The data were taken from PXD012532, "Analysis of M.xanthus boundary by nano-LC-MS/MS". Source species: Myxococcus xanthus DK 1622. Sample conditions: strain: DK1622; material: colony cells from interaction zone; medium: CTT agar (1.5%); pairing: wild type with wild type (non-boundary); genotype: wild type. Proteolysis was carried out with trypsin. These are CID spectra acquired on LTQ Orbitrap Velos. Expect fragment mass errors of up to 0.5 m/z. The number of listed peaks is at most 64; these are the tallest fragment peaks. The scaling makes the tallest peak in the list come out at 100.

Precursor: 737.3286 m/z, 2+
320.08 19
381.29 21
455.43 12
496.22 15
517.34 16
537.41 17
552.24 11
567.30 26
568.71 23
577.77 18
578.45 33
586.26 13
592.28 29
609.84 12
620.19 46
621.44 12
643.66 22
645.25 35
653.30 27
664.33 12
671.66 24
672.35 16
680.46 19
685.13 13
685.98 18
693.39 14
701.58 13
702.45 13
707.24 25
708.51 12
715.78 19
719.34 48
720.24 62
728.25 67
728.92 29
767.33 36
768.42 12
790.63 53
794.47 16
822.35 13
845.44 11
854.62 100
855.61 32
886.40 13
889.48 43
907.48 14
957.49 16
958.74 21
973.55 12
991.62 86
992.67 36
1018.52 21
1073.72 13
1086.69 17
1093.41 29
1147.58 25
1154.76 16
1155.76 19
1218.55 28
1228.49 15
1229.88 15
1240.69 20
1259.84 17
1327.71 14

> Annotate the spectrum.
381.29	y3 +FSK
567.30	y5 +GE
680.46	y6 +L
767.33	y7 +S
854.62	y8 +S
991.62	y9 +H
496.22	y9^2
1154.76	y10 +Y
577.77	y10^2
320.08	b3 +MGM
620.19	b5 +YH
707.24	b6 +S
794.47	b7 +S
907.48	b8 +L
1093.41	b10 +GE
1240.69	b11 +F
1327.71	b12 +S
973.55	y9-H2O
592.28	a5
728.25	precursor-H2O^2
768.42	y7 13C
855.61	y8 13C
992.67	y9 13C

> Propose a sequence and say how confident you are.
MGMYHSSLGEFSK
Match probability: 99%

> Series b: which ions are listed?
b3, b5, b6, b7, b8, b10, b11 and b12.